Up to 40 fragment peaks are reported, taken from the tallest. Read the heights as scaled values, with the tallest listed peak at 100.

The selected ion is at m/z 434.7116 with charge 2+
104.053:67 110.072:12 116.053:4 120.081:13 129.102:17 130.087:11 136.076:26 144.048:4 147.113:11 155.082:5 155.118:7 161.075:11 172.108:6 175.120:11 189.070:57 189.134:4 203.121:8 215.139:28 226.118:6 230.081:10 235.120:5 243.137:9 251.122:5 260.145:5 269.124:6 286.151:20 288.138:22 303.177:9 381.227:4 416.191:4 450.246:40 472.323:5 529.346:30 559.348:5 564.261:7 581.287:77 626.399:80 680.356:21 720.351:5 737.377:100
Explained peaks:
- y1 +R(me), 189.134
- y2 +N, 303.177
- y3 +F, 450.246
- y4 +M, 581.287
- y5 +V, 680.356
- y6 +G, 737.377
- b2 +MG, 189.070
- b3 +V, 288.138
- y1-NH3, 172.108
- y2-NH3, 286.151
- y4-NH3, 564.261
- y6-NH3, 720.351
- a2, 161.075
- a3, 260.145
- imm. M, 104.053
- imm. F, 120.081
Call: MGVMFNR(me)
Assignment confidence: 0.90
Modified residues: methylation on R7; Theoretical neutral mass: 867.4095 Da; Precursor error: -1.0 ppm; From protein: Succinate dehydrogenase flavoprotein subunit (sdhA, P08065); Location: 99-105; Observed mass: 867.409 Da

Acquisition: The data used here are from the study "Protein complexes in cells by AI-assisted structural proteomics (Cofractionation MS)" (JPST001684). Organism: Bacillus subtilis subsp. subtilis str. 168. The sample: strain: 168. The enzyme used for digestion was trypsin. Tandem mass spectra were obtained on Q Exactive.